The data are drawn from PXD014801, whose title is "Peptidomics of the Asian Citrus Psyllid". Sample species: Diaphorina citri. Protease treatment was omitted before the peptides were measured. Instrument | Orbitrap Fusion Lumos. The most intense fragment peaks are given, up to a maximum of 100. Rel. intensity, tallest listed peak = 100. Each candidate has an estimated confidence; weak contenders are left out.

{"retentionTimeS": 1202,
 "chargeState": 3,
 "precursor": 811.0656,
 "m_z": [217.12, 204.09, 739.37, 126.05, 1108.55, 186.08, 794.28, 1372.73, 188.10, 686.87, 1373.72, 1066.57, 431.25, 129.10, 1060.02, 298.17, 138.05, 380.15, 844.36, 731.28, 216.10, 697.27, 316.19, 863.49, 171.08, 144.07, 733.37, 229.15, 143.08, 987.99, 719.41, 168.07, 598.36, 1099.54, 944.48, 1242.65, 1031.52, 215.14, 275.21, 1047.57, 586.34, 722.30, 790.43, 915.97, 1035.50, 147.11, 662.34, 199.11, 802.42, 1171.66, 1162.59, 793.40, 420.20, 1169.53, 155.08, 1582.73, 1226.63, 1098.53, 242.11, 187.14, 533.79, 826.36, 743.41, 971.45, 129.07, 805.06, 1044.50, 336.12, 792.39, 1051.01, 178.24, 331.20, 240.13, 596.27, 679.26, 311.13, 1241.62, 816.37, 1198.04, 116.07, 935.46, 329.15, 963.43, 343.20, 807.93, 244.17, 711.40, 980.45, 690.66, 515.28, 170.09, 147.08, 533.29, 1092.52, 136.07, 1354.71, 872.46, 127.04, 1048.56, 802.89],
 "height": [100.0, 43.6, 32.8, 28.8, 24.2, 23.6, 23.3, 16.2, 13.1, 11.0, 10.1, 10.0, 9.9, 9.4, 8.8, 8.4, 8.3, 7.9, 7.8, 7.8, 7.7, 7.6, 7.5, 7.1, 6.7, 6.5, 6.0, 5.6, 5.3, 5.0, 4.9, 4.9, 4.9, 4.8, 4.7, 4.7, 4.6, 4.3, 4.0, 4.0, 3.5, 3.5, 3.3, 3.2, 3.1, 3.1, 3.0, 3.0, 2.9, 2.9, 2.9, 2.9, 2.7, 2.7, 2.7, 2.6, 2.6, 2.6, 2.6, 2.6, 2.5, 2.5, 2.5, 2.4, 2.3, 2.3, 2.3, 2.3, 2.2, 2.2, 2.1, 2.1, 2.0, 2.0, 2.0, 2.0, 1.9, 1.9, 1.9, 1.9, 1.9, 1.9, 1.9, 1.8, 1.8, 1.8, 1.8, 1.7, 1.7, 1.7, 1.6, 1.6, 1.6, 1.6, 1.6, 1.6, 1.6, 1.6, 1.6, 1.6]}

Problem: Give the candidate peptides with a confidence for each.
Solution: NTPGSSGSEEIPLDEKKEEEKK 99%

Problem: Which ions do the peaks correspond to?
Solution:
129.10: y1-18
147.11: y1
188.10: a2
216.10: b2
242.11: int PGS
275.21: y2
329.15: int PGSS
515.28: y4-18
533.29: y4
662.34: y5
686.87: y11^2
711.40: int PLDEKK
739.37: y20^3
743.41: y12^2
790.43: y6
805.06: prec-18^3
807.93: y13^2
872.46: y14^2
915.97: y15^2
935.46: y16-18^2
944.48: y16^2
987.99: y17^2
1031.52: y18^2
1047.57: y8
1051.01: y19-18^2
1060.02: y19^2
1099.54: y20-18^2
1108.55: y20^2
1162.59: y9
1354.71: y11-18
1372.73: y11